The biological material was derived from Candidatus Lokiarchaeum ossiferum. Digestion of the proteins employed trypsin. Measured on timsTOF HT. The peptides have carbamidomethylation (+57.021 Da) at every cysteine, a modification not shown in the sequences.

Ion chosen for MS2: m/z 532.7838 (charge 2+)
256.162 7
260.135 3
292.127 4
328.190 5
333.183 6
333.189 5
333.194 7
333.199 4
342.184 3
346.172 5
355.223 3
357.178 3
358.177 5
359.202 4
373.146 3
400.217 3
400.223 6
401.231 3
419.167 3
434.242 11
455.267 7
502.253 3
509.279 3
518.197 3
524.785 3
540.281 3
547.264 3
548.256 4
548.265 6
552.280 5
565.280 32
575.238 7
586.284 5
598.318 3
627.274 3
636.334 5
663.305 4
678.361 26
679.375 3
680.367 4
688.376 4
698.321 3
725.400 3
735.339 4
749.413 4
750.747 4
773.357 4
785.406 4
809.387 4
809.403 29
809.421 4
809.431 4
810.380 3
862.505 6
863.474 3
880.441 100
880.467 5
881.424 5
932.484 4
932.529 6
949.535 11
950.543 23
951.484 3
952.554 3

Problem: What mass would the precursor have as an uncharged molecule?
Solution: It comes to 1063.553 Da, via (m/z − 1.00728) × 2.

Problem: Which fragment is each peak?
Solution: 333.19 is y2, 434.24 is y3, 565.28 is y4, 678.36 is y5, 809.40 is y6, 880.44 is y7, 256.16 is b3, 547.26 is y4-H2O, 548.26 is y4-NH3

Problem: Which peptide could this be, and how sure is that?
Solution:
#1 ALAMLMTWK	0.99